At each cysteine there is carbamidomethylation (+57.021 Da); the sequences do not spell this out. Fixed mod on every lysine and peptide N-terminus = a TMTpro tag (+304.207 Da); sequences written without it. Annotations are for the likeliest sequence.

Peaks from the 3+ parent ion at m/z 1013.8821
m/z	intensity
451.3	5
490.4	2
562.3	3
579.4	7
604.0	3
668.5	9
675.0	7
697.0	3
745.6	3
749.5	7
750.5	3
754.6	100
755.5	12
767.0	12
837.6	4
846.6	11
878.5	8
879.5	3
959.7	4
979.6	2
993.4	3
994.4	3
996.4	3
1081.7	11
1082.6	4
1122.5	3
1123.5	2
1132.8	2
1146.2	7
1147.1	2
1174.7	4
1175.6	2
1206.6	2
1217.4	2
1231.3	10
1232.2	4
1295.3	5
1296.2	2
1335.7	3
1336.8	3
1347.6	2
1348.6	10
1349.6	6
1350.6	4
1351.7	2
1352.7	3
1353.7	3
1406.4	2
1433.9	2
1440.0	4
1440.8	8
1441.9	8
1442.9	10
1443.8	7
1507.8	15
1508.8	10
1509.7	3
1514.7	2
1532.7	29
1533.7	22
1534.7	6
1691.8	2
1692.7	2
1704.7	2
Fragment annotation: 451.3 -> y1; 490.4 -> b3^2+; 579.4 -> y2; 604.0 -> b6^2+; 668.5 -> b7^2+; 675.0 -> y9^2+; 697.0 -> b8^2+; 749.5 -> y4; 750.5 -> y4 13C; 754.6 -> b9^2+; 767.0 -> y11^2+; 846.6 -> b11^2+; 878.5 -> y5; 879.5 -> y5 13C; 959.7 -> b13^2+; 979.6 -> b3; 1081.7 -> b15^2+; 1122.5 -> y7; 1123.5 -> y7 13C; 1146.2 -> b16^2+; 1174.7 -> b17^2+; 1206.6 -> b6; 1231.3 -> b18^2+; 1295.3 -> b19^2+; 1335.7 -> b7; 1336.8 -> b7 13C; 1348.6 -> y9; 1349.6 -> y9 13C; 1507.8 -> b9; 1508.8 -> b9 13C; 1532.7 -> y11; 1533.7 -> y11 13C; 1691.8 -> b11; 1692.7 -> b11 13C; 1704.7 -> y13
Top hit: KELGGLEGDPSPEEDEGIQK
ID confidence: confident
Alternatives: none found
Modified residues: only the fixed ones | Chemical formula: C113[13C]21H218N26[15N]6O46 | Theoretical neutral mass: 3038.6230 Da | Explained intensity: 75% | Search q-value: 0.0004 | Residues the ladder does not order: K1-L3, G4-L6, P10-S11, P12-E13, E14-D15

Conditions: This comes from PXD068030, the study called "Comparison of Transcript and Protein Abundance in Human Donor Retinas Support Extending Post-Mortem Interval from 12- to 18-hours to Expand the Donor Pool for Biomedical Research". The biological source of the sample is Homo sapiens. The digest was prepared with trypsin. Spectra were recorded on Orbitrap Eclipse using CID fragmentation. Fragment tolerance: 0.5 m/z.